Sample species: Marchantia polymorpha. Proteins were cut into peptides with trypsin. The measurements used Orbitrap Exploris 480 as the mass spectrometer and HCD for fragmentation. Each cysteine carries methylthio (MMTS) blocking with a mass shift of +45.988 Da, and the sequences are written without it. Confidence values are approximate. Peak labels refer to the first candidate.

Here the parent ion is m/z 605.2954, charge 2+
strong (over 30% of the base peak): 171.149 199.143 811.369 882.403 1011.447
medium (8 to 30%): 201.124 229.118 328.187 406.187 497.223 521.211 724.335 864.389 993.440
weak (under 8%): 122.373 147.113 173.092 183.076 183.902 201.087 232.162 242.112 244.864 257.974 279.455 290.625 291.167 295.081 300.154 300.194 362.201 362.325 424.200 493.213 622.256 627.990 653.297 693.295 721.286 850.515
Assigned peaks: y1 +K = 147.113; y3 +GS = 291.167; y4 +A = 362.201; y7 +N(-17.03)GH = 653.297; y8 +A = 724.335; y9 +S = 811.369; y9^2 = 406.187; y10 +A = 882.403; y11 +E = 1011.447; b2 +VV = 199.143; b3 +E = 328.187; y10-H2O = 864.389; y11-H2O = 993.440; y11-H2O^2 = 497.223; a2 = 171.149; a3 = 300.194; EA-CO internal = 173.092; EA-H2O internal = 183.076; EA internal = 201.087; VE-CO internal = 201.124; VE internal = 229.118; VEA internal = 300.154
Best match: VVEASAN(-17.03)GHAGSK
Reliability: 0.70
Other candidates: none
Observed mass: 1208.576 Da